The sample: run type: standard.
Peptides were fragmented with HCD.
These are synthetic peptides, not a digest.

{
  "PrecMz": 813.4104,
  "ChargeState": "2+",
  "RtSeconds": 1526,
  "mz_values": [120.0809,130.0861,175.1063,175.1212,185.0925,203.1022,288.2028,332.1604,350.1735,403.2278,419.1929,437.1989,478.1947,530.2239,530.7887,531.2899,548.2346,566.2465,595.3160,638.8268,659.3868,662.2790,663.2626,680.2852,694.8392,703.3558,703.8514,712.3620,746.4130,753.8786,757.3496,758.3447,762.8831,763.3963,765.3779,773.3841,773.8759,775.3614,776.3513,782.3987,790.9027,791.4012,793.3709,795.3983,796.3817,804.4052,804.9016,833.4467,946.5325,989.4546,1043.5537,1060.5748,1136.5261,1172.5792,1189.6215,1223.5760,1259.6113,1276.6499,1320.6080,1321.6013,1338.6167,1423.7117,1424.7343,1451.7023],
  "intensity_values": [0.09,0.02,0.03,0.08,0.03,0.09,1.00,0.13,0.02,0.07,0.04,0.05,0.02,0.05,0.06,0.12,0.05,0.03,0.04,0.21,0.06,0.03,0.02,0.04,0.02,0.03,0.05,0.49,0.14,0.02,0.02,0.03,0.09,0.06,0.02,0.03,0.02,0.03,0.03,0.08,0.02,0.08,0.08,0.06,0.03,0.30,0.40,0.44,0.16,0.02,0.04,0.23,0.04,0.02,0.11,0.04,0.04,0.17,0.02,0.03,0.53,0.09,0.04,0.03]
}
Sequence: TTFSENLSSKQDIR 0.99
Modifications: none
Chemical formula: C68H112N20O26
Calculated monoisotopic mass: 1624.8057 Da
Precursor mass error: +0.4 ppm
Share of listed intensity explained: 91%
Order not shown by the fragments: none
Fragment annotation: immonium F at 120.0809 | a2+ at 175.1063 | y1+ at 175.1212 | b2-H2O+ at 185.0925 | b2+ at 203.1022 | y2+ at 288.2028 | b3-H2O+ at 332.1604 | b3+ at 350.1735 | y3+ at 403.2278 | b4-H2O+ at 419.1929 | b4+ at 437.1989 | internal-FSEN at 478.1947 | y9++ at 530.7887 | y4+ at 531.2899 | b5-H2O+ at 548.2346 | b5+ at 566.2465 | y10++ at 595.3160 | y11++ at 638.8268 | y5+ at 659.3868 | b6-H2O+ at 662.2790 | b6-NH3+ at 663.2626 | b6+ at 680.2852 | y12-H2O++ at 703.3558 | y12-NH3++ at 703.8514 | y12++ at 712.3620 | y6+ at 746.4130 | y13-H2O++ at 753.8786 | y13++ at 762.8831 | a7+ at 765.3779 | b7-H2O+ at 775.3614 | b7-NH3+ at 776.3513 | b7+ at 793.3709 | p-H2O++ at 804.4052 | p-NH3++ at 804.9016 | y7+ at 833.4467 | y8+ at 946.5325 | y9-NH3+ at 1043.5537 | y9+ at 1060.5748 | y10-NH3+ at 1172.5792 | y10+ at 1189.6215 | b11+ at 1223.5760 | y11-NH3+ at 1259.6113 | y11+ at 1276.6499 | b12-H2O+ at 1320.6080 | b12-NH3+ at 1321.6013 | b12+ at 1338.6167 | y12+ at 1423.7117 | b13+ at 1451.7023